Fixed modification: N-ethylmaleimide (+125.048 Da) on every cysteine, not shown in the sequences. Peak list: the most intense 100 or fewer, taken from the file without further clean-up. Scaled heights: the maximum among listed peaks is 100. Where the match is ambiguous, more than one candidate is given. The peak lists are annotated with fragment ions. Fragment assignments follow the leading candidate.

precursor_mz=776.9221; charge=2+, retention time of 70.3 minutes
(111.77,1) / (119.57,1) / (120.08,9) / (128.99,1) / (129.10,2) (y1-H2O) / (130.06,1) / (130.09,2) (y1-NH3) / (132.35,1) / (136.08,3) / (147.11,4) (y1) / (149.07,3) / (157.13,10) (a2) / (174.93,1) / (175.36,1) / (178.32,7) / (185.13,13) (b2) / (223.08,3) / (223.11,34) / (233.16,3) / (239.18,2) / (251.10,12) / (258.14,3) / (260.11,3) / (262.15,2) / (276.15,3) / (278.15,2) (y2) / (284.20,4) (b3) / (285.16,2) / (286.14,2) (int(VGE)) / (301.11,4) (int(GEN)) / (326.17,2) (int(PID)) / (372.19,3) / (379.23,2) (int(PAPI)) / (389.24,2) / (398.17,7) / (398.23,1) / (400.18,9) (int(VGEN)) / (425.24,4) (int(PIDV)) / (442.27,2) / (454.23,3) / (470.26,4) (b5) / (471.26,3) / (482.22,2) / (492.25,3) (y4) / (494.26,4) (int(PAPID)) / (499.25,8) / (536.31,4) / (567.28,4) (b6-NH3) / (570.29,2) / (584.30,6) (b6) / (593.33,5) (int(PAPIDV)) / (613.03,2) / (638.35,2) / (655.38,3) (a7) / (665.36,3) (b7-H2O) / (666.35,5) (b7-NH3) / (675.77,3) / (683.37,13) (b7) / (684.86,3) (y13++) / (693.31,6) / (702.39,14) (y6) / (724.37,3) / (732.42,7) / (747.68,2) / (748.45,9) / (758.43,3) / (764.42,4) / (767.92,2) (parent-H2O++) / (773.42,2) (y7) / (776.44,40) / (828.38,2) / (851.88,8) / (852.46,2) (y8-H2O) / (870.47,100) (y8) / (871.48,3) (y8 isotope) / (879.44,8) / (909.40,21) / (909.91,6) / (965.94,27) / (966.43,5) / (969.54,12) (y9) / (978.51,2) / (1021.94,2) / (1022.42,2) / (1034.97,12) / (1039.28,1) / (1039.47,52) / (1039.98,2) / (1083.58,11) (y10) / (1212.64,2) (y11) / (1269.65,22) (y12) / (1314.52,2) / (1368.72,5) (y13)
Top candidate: AIVGENVPAPIDVMK - high, 99%
Mods: none
Chemical formula: C69H117N17O21S
Mass error: -2.2 ppm
Explained intensity: 44%
Bond coverage: 11 of 14
Residues whose order the peaks leave open: A1-I2, P10-I11, D12-V13

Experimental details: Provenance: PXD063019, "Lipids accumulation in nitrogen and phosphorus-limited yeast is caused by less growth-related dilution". The study's record names Yarrowia lipolytica and Rhodotorula toruloides. Digestion enzyme: trypsin. The peptide ions were fragmented by HCD.